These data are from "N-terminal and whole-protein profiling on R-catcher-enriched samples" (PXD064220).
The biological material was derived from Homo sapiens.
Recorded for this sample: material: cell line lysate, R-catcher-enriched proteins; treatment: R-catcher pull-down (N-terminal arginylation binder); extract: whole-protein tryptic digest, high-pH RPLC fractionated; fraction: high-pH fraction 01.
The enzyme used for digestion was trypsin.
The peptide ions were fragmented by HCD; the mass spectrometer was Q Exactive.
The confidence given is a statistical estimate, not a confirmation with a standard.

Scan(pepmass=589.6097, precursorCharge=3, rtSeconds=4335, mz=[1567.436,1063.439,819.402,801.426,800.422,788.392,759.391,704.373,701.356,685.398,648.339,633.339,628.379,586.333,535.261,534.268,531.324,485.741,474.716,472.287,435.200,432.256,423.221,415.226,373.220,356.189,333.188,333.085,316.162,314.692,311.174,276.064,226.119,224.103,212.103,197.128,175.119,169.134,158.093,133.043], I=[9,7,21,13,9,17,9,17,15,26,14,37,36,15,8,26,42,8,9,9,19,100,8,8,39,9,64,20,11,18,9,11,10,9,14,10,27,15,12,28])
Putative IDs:
1. RYDVVADC[Carbamidomethyl]SDNVPTR (prob. 0.99)
PTMs: carbamidomethylation on C8
Calculated monoisotopic mass: 1765.8053 Da
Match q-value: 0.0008
Species: Homo sapiens
Observed mass: 1765.807 Da
Residues the ladder does not order: R1-D3, P13-T14
Identified fragments: 133.043 [immonium C(cam)], 158.093 [y1-NH3], 175.119 [y1], 311.174 [internal-NVP], 356.189 [y3-NH3], 373.220 [y3], 435.200 [b3], 472.287 [y4], 474.716 [y8 2+], 534.268 [b4], 586.333 [y5], 633.339 [b5], 701.356 [y6], 704.373 [b6], 788.392 [y7], 819.402 [b7], 1063.439 [y9]